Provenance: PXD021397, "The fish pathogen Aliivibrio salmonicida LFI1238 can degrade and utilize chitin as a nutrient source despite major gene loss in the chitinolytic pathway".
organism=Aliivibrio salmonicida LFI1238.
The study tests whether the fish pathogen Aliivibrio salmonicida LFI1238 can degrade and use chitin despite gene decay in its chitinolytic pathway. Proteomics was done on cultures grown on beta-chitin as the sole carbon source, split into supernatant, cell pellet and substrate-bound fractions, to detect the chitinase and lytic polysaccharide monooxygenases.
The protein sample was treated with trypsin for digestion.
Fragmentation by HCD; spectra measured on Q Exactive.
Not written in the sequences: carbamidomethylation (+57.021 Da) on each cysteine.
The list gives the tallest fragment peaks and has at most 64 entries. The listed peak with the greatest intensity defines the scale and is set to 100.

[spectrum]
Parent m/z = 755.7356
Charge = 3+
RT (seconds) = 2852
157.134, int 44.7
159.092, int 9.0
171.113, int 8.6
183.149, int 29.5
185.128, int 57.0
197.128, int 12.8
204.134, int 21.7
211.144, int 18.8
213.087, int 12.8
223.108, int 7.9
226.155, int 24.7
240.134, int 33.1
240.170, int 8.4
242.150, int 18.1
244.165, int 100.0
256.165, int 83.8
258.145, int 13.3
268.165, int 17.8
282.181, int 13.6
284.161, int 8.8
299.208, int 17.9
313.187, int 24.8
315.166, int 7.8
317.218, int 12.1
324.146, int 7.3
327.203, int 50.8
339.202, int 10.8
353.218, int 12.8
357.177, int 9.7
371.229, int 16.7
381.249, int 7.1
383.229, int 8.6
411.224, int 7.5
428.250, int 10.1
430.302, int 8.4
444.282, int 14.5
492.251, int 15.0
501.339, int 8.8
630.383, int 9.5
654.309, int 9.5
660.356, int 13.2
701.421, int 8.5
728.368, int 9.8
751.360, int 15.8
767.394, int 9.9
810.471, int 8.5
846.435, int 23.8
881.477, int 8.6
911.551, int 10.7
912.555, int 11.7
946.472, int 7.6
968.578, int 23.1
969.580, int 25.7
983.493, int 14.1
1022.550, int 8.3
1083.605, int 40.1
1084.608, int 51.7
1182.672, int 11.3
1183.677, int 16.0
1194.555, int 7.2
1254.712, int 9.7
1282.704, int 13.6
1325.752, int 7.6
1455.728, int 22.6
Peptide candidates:
1. KEIGPIATPDFLHWTDSLPK | 0.99
Mass error: +0.4 ppm | Matched intensity: 37% | Backbone bonds with an ion: 10 of 19 | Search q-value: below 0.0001 | Taxon: Aliivibrio salmonicida | Order taken from the database: K1-E2, P5-T8, P9-D10, F11-L12, T15-D16, S17-L18, P19-K20
Annotation: 244.165 (y2); 444.282 (y4); 660.356 (y6); 846.435 (y7); 983.493 (y8); 492.251 (y8^2); 1455.728 (y12); 728.368 (y12^2); 258.145 (b2); 371.229 (b3); 428.250 (b4); 810.471 (b8); 1022.550 (b10); 1282.704 (b12); 226.155 (y2-18); 240.134 (b2-18); 353.218 (b3-18); 411.224 (b4-17); 946.472 (b17-17^2); 1254.712 (a12); 268.165 (internal IGP); 282.181 (internal PIA); 339.202 (internal GPIA); 381.249 (internal IGPI); 383.229 (internal PIAT); 159.092 (imm W)